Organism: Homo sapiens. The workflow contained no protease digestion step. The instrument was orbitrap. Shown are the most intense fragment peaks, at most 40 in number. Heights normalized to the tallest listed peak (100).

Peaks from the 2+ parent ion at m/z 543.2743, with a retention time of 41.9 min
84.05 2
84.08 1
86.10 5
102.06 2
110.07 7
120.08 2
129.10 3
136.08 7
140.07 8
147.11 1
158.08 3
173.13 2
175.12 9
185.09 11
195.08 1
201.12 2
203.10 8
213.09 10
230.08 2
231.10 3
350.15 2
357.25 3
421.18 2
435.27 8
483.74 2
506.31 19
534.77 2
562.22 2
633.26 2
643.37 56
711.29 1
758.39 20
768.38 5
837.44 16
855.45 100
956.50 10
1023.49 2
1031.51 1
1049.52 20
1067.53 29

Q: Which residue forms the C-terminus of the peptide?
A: R, arginine.

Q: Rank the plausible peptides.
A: ETPDHAIFR
Conf.: near certain

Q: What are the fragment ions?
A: 175.12 y(1), 435.27 y(3), 506.31 y(4), 643.37 y(5), 758.39 y(6), 855.45 y(7), 956.50 y(8), 231.10 b(2), 837.44 y(7)-H2O, 213.09 b(2)-H2O, 562.22 b(5)-H2O, 633.26 b(6)-H2O, 102.06 a(1), 203.10 a(2), 350.15 PDH internal, 421.18 PDHA internal, 84.05 immonium E-H2O, 86.10 immonium L/I, 110.07 immonium H, 120.08 immonium F

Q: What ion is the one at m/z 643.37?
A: The peak at m/z 643.37 belongs to y(5), i.e. the last 5 residues (HAIFR), charge 1+.

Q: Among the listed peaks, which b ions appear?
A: b2.